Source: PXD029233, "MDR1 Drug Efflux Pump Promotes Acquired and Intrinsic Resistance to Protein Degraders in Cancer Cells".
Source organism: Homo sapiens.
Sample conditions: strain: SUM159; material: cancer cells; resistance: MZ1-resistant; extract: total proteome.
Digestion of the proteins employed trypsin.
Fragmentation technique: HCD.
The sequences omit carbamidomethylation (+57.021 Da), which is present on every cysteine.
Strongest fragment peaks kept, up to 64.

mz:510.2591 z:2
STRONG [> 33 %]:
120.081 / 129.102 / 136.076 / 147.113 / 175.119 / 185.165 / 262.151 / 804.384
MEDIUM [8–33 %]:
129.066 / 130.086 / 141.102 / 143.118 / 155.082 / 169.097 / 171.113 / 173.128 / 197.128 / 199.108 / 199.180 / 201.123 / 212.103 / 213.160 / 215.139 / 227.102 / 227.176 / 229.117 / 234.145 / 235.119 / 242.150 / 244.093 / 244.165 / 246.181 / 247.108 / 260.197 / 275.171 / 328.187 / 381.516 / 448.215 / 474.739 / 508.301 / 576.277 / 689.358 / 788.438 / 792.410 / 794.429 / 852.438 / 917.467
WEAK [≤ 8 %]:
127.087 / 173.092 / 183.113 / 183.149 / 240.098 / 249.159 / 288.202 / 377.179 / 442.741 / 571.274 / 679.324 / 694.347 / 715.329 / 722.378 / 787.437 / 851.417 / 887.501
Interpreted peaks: 129.10 -> y1-18; 130.09 -> y1-17; 141.10 -> a2; 147.11 -> y1; 169.10 -> b2; 234.15 -> y2; 442.74 -> y8-64^2; 474.74 -> y8^2; 722.38 -> y6; 851.42 -> y7
First choice: APEIM(+15.99)LN(+0.98)SK (confidence 70%)
Neutral mass: 1018.504 Da